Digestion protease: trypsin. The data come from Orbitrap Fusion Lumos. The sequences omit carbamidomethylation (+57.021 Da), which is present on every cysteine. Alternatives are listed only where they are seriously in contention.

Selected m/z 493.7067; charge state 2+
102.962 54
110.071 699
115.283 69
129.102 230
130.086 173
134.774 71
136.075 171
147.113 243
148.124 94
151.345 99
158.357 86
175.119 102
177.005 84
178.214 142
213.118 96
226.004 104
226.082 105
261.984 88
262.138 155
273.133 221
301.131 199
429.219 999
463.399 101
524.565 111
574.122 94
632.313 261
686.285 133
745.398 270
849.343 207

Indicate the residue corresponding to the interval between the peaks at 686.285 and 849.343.
Spacing 163.058 -> tyrosine (Y), residue mass 163.063.

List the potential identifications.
{"HYCTYDK": "98%"}

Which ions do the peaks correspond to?
147.113 y1
262.138 y2
686.285 y5
849.343 y6
301.131 b2
129.102 y1-H2O
130.086 y1-NH3
273.133 a2
110.071 Imm-H
136.075 Imm-Y

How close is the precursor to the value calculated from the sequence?
Theoretical m/z = 493.7055, thus error = +2.5 ppm.

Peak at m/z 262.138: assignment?
The peak at m/z 262.138 is assigned to y2, which represents the last 2 residues (DK), charge 1+.

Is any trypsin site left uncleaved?
None present.

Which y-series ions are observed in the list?
y1, y2, y5 and y6.